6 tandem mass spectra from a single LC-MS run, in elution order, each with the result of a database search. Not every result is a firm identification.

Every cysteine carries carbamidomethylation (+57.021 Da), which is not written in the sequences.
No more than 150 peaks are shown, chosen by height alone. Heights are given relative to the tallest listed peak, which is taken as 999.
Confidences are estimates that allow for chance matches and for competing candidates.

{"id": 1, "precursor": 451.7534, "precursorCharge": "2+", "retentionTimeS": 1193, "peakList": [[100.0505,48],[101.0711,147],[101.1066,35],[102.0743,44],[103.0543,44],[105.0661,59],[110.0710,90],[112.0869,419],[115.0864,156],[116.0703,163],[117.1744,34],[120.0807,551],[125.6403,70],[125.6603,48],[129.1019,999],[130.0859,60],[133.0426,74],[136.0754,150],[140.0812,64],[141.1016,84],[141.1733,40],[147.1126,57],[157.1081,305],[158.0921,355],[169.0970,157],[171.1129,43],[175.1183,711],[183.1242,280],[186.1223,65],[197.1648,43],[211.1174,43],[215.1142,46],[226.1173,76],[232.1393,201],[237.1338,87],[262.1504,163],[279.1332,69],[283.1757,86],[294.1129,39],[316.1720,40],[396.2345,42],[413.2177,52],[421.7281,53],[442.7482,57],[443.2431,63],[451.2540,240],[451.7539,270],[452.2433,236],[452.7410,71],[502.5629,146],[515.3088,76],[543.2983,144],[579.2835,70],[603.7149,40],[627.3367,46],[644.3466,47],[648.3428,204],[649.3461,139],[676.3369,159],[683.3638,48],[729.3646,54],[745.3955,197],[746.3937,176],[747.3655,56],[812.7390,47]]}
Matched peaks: 175.1183 -> y1; 515.3088 -> y4; 644.3466 -> y5; 745.3955 -> y6; 543.2983 -> b4; 157.1081 -> y1-H2O; 158.0921 -> y1-NH3; 451.2540 -> precursor^2+; 112.0869 -> imm R-NH3; 451.7539 -> precursor^2+ M+1; 746.3937 -> y6 M+1
Potential peptides:
- RTERSPR via the M+1 peak, probability 65%
- RTWVSPR via the M+1 peak, probability 35%
The evidence is split between these peptides.
Observed mass: 901.492 Da (M+1 peak)

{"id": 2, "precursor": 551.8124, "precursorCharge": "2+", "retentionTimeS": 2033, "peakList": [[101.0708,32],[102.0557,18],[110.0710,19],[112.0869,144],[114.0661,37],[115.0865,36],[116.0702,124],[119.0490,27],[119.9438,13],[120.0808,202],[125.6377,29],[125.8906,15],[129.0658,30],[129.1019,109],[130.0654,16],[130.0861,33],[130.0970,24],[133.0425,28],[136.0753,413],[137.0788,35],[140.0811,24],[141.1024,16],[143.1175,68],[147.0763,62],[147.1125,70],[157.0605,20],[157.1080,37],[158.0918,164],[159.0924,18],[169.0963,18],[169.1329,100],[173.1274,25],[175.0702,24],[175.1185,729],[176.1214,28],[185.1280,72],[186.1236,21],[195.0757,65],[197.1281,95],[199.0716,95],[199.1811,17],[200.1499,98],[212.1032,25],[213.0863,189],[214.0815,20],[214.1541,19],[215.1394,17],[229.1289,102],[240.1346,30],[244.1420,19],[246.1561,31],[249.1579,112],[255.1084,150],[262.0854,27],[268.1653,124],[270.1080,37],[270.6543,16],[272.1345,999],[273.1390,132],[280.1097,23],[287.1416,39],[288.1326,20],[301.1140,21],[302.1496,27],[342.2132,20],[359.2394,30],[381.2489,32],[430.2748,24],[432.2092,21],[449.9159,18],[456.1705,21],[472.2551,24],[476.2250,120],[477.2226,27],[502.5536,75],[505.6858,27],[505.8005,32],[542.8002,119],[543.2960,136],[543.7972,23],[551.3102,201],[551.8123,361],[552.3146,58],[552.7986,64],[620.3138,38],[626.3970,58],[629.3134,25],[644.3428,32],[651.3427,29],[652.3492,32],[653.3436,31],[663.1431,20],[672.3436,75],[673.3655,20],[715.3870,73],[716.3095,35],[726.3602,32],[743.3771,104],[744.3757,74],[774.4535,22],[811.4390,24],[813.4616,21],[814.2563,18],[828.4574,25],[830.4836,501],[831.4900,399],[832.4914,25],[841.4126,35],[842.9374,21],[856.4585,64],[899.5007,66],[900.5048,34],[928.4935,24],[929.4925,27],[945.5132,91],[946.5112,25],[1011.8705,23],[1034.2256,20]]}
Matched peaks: nothing assigned
Potential peptides: not identified
Observed mass: 1101.610 Da

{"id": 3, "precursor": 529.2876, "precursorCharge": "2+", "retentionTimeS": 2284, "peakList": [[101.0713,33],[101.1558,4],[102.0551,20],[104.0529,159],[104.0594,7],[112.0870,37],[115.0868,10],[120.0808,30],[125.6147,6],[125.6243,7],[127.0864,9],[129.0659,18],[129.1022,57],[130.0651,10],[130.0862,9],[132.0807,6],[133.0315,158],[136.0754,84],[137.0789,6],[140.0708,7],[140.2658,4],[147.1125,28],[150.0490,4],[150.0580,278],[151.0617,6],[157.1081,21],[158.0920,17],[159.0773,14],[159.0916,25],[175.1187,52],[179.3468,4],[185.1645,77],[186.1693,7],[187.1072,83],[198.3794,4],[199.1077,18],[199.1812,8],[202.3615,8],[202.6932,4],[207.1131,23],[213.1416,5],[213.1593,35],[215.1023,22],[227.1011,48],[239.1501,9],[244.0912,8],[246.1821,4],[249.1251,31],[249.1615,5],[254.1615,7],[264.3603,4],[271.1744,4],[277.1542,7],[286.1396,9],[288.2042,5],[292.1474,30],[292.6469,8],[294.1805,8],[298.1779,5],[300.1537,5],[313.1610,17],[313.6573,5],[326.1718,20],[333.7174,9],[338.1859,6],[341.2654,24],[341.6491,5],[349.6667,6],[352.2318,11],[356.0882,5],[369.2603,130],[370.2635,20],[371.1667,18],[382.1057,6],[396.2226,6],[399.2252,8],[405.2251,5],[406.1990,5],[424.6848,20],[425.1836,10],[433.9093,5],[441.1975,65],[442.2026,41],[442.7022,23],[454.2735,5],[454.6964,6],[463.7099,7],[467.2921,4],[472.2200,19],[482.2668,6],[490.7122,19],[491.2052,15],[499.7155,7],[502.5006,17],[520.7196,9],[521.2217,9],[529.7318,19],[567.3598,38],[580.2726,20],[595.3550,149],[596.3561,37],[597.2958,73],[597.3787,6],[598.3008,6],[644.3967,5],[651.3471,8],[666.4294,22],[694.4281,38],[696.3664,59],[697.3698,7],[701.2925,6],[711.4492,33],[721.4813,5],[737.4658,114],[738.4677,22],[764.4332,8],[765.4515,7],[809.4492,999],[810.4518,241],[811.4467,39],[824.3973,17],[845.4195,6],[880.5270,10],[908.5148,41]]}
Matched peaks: 150.0580 -> y1; 249.1251 -> y2; 845.4195 -> y7; 213.1593 -> b2; 369.2603 -> b3; 595.3550 -> b5; 298.1779 -> b5^2+; 694.4281 -> b6; 809.4492 -> b7; 405.2251 -> b7^2+; 908.5148 -> b8; 352.2318 -> b3-NH3; 396.2226 -> b7-H2O^2+; 185.1645 -> a2; 341.2654 -> a3; 567.3598 -> a5; 666.4294 -> a6; 880.5270 -> a8; 187.1072 -> int(VD-CO); 199.1077 -> int(PE-CO); 215.1023 -> int(VD); 227.1011 -> int(PE); 254.1615 -> int(RP); 326.1718 -> int(PEV); 441.1975 -> int(PEVD); 102.0551 -> imm E; 104.0529 -> imm M; 112.0870 -> imm R-NH3; 151.0617 -> y1 M+1; 186.1693 -> a2 M+1; 370.2635 -> b3 M+1; 442.2026 -> int(PEVD) M+1; 596.3561 -> b5 M+1; 810.4518 -> b7 M+1
Potential peptides:
- LVRPEVDVM, probability 99%
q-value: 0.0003
Observed mass: 1056.561 Da

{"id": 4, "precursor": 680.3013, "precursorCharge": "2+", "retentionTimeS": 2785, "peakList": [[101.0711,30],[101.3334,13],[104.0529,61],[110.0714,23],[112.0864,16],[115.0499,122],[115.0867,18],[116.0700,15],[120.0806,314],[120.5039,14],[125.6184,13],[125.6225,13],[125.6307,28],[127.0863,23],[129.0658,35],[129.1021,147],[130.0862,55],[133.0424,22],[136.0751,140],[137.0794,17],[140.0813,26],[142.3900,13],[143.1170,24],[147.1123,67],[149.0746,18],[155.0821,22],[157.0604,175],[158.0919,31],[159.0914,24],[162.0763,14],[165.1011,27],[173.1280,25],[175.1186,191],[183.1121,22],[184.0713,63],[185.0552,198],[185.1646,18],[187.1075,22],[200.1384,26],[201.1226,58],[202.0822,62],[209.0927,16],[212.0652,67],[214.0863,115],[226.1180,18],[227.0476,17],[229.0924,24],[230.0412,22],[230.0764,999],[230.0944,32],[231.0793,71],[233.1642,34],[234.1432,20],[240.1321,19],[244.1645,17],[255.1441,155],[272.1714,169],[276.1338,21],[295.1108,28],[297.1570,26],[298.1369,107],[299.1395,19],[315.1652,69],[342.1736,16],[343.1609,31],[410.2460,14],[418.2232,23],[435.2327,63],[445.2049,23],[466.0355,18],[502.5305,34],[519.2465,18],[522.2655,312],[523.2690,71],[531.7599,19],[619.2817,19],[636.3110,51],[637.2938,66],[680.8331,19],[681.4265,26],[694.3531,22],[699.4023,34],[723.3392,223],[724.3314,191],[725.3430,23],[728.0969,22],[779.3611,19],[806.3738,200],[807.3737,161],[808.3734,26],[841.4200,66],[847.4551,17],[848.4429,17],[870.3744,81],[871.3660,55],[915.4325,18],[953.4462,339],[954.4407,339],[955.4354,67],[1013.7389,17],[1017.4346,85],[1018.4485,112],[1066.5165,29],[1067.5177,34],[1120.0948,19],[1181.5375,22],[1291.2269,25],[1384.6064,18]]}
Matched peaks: 175.1186 -> y1; 272.1714 -> y2; 435.2327 -> y3; 522.2655 -> y4; 636.3110 -> y5; 723.3392 -> y6; 870.3744 -> y7; 1017.4346 -> y8; 230.0764 -> b2; 343.1609 -> b3; 158.0919 -> y1-NH3; 255.1441 -> y2-NH3; 619.2817 -> y5-NH3; 806.3738 -> y7-CH4SO; 953.4462 -> y8-CH4SO; 212.0652 -> b2-H2O; 202.0822 -> a2; 315.1652 -> a3; 295.1108 -> int(FM[Oxidation]); 104.0529 -> imm M; 112.0864 -> imm R-NH3; 120.0806 -> imm F; 136.0751 -> imm Y; 137.0794 -> imm Y M+1; 231.0793 -> b2 M+1; 523.2690 -> y4 M+1; 807.3737 -> y7-CH4SO M+1; 808.3734 -> y7-CH4SO M+2
Potential peptides:
- NN[Deamidated]IFM[Oxidation]SNSYPR, probability 20%
- N[Deamidated]NIFM[Oxidation]SNSYPR, probability 10%
The site of the modification is ambiguous.
Observed mass: 1358.588 Da

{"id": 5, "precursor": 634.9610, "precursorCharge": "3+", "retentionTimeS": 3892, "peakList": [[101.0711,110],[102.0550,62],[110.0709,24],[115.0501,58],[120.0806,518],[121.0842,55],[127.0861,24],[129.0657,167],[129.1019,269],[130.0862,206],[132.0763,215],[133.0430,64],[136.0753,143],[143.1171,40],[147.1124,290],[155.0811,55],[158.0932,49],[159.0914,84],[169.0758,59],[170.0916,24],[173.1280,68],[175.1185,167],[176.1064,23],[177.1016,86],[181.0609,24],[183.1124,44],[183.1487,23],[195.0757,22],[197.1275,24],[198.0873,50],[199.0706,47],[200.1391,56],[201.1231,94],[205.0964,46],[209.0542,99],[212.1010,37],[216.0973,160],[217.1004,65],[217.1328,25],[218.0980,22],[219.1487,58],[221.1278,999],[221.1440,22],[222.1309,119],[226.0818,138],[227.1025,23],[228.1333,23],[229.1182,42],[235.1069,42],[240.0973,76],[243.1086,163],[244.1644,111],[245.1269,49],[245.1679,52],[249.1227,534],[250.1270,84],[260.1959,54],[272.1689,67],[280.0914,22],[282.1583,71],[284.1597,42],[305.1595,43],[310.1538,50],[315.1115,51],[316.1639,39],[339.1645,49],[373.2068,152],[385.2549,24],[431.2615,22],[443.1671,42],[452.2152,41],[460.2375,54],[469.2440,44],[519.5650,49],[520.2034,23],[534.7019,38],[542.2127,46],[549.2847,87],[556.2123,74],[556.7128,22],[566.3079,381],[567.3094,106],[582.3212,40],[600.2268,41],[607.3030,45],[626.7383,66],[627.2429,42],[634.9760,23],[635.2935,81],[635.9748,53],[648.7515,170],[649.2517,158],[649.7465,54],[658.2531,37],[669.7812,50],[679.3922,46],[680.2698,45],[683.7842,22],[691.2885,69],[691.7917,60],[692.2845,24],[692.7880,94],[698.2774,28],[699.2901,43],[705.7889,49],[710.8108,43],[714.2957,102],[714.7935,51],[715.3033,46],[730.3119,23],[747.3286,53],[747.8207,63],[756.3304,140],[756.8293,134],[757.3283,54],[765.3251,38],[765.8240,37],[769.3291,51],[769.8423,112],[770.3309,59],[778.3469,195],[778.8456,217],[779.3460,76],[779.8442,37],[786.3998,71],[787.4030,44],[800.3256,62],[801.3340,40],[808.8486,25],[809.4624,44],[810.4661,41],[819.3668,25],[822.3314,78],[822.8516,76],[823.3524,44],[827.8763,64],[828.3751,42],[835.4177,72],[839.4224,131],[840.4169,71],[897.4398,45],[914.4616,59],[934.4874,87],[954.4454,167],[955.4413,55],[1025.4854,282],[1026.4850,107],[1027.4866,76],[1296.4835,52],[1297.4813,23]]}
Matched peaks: 147.1124 -> y1; 260.1959 -> y2; 431.2615 -> y4; 778.3469 -> y14^2+; 827.8763 -> y15^2+; 249.1227 -> b2; 129.1019 -> y1-H2O; 130.0862 -> y1-NH3; 819.3668 -> y15-NH3^2+; 221.1278 -> a2; 315.1115 -> int(PGC); 443.1671 -> int(PGCQ); 101.0711 -> imm Q; 120.0806 -> imm F; 133.0430 -> imm C(cam); 121.0842 -> imm F M+1; 222.1309 -> a2 M+1; 250.1270 -> b2 M+1; 778.8456 -> y14^2+ M+1; 779.3460 -> y14^2+ M+2; 779.8442 -> y14^2+ M+3; 828.3751 -> y15^2+ M+1
Potential peptides:
- TFVPGCQPGEFTLGNIK, carrying a calcium ion in place of two protons (+37.947 Da) at an undetermined site, probability 35%
Observed mass: 1901.861 Da

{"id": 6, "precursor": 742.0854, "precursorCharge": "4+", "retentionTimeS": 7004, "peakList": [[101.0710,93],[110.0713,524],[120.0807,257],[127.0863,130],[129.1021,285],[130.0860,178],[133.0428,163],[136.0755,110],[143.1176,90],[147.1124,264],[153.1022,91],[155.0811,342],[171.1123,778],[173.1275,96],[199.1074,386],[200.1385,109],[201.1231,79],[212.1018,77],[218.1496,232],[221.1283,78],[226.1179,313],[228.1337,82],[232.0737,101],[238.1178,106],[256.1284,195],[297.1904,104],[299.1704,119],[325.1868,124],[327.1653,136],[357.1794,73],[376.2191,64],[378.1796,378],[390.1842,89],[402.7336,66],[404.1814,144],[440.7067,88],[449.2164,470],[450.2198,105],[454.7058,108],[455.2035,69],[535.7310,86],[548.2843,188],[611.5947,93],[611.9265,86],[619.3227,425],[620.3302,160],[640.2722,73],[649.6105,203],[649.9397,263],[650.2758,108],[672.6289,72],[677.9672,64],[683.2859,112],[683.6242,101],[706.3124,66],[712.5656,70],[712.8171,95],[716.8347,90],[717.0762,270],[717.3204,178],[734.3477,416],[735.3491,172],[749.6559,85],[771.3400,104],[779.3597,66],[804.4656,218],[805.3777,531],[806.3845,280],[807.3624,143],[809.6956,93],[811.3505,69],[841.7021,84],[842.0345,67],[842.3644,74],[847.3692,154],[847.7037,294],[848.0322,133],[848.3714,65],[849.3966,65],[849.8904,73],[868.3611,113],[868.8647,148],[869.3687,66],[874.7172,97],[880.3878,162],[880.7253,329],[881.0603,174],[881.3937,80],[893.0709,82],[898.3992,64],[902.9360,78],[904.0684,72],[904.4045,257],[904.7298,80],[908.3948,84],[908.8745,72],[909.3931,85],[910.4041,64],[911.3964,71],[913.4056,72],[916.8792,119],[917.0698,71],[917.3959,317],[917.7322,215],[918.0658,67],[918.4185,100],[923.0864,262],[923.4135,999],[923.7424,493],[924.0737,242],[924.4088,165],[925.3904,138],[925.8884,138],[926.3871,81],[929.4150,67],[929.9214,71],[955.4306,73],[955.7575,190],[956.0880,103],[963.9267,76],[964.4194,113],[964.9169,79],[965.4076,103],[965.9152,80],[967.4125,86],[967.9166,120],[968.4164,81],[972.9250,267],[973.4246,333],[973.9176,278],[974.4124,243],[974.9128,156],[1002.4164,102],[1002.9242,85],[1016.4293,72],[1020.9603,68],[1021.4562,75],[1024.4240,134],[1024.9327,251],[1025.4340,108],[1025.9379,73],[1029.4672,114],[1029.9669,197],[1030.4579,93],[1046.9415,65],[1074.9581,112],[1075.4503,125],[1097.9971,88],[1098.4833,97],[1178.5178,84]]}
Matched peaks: 147.1124 -> y1; 218.1496 -> y2; 378.1796 -> y3; 449.2164 -> y4; 548.2843 -> y5; 619.3227 -> y6; 734.3477 -> y7; 805.3777 -> y8; 849.3966 -> y16^2+; 929.4150 -> y17^2+; 972.9250 -> y18^2+; 1029.4672 -> y19^2+; 1097.9971 -> y20^2+; 847.3692 -> y23^3+; 880.3878 -> y24^3+; 904.0684 -> y25^3+; 923.0864 -> y26^3+; 955.4306 -> y27^3+; 199.1074 -> b2; 256.1284 -> b3; 327.1653 -> b4; 771.3400 -> b8; 908.3948 -> b9; 454.7058 -> b9^2+; 967.4125 -> b18^2+; 1024.4240 -> b19^2+; 129.1021 -> y1-H2O; 130.0860 -> y1-NH3; 200.1385 -> y2-H2O; 201.1231 -> y2-NH3; 717.3204 -> y7-NH3; 963.9267 -> y18-H2O^2+; 964.4194 -> y18-NH3^2+; 1020.9603 -> y19-NH3^2+; 238.1178 -> b3-H2O; 171.1123 -> a2; 228.1337 -> a3; 299.1704 -> a4; 127.0863 -> int(PG-CO); 155.0811 -> int(PG); 226.1179 -> int(PGA); 232.0737 -> int(AC); 325.1868 -> int(PGAV); 101.0710 -> imm Q; 110.0713 -> imm H; 133.0428 -> imm C(cam); 450.2198 -> y4 M+1; 455.2035 -> b9^2+ M+1; 620.3302 -> y6 M+1; 735.3491 -> y7 M+1; 806.3845 -> y8 M+1; 847.7037 -> y23^3+ M+1; 848.0322 -> y23^3+ M+2; 848.3714 -> y23^3+ M+3; 880.7253 -> y24^3+ M+1; 881.0603 -> y24^3+ M+2; 881.3937 -> y24^3+ M+3; 909.3931 -> b9 M+1; 910.4041 -> b9 M+2; 929.9214 -> y17^2+ M+1; 955.7575 -> y27^3+ M+1; 956.0880 -> y27^3+ M+2; 964.9169 -> y18-NH3^2+ M+1; 967.9166 -> b18^2+ M+1; 968.4164 -> b18^2+ M+2; 973.4246 -> y18^2+ M+1; 973.9176 -> y18^2+ M+2; 974.4124 -> y18^2+ M+3; 1021.4562 -> y19-NH3^2+ M+1; 1024.9327 -> b19^2+ M+1; 1025.4340 -> b19^2+ M+2; 1025.9379 -> b19^2+ M+3; 1029.9669 -> y19^2+ M+1
Potential peptides:
- TPGAVNACHLSCSALLQDNIADAVACAK with a calcium ion in place of two protons (+37.947 Da) (unlocalised), probability 90%
Observed mass: 2964.312 Da

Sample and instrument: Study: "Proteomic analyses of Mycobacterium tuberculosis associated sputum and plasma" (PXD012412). Species listed for the study: Mycobacterium tuberculosis and Homo sapiens. Sample conditions: extract: FASP tryptic digest. Cleaved with trypsin. Spectra were recorded on Q Exactive using HCD fragmentation.